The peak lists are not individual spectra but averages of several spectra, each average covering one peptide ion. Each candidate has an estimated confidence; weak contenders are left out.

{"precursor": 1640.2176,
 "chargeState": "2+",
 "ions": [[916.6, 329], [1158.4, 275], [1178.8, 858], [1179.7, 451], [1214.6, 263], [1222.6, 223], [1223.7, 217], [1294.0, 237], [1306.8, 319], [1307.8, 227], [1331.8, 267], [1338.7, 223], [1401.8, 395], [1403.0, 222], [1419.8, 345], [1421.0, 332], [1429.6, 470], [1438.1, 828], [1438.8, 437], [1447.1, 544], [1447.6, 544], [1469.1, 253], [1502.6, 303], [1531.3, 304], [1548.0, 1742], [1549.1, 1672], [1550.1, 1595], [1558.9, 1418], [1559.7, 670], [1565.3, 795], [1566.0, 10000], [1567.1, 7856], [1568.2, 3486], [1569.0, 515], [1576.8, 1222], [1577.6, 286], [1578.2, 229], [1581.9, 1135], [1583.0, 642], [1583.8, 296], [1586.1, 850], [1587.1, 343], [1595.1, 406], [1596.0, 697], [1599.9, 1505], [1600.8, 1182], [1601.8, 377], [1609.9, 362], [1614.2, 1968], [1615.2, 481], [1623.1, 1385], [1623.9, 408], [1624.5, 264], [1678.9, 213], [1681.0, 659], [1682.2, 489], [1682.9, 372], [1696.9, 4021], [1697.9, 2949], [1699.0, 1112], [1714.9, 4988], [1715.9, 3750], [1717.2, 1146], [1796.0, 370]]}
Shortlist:
1. EYEATLEEC[Carbamidomethyl]C[Carbamidomethyl]AKDDPHAC[Carbamidomethyl]YSTVFDKLK | good, 90%
Modifications: carbamidomethylation on C9, carbamidomethylation on C10 and carbamidomethylation on C18
Chemical formula: C140H211N35O50S3
Calculated monoisotopic mass: 3278.4206 Da
Intensity explained: 56%
Species: Bos taurus
Assigned peaks:
  1158.4 y19++
  1331.8 y11
  1338.7 b11-H2O
  1469.1 y12
  1548.0 y13-H2O
  1549.1 y13-H2O iso1
  1566.0 y13
  1567.1 y13 iso1
  1581.9 b13-H2O
  1583.0 b13-H2O iso1
  1599.9 b13
  1600.8 b13 iso1
  1681.0 y14
  1682.2 y14 iso1
  1696.9 b14-H2O
  1714.9 b14
  1715.9 b14 iso1
  1796.0 y15

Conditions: Sample from Bos taurus. Fragmentation | CID. Fragment m/z values are accurate only to about 0.5.